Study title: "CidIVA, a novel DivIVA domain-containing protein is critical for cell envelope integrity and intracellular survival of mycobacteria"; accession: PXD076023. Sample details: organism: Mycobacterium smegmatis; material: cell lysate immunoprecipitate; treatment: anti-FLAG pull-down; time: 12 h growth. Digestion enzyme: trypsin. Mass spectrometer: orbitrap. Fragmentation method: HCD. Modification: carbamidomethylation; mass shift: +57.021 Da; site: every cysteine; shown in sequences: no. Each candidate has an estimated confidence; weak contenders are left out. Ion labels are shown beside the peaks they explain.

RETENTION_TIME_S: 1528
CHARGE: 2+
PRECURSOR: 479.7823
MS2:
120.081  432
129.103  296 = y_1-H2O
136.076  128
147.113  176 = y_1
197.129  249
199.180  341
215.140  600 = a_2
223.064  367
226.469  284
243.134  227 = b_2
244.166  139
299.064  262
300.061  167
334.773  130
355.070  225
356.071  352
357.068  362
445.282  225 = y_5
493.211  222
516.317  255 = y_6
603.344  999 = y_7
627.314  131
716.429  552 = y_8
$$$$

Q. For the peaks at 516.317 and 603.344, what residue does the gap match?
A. Gap 87.027: serine (S), residue mass 87.032.

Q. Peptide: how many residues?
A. It has 10 residues.

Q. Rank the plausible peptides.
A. ELLSAAAGVK, 99%

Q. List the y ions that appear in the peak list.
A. y1, y5, y6, y7 and y8.

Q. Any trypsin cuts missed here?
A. Missed sites: 0.

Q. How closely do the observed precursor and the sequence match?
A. Using the theoretical m/z of 479.7820, one obtains an error of +0.6 ppm.

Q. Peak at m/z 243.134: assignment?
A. At m/z 243.134: b_2, corresponding to the first 2 residues (EL), charge 1+.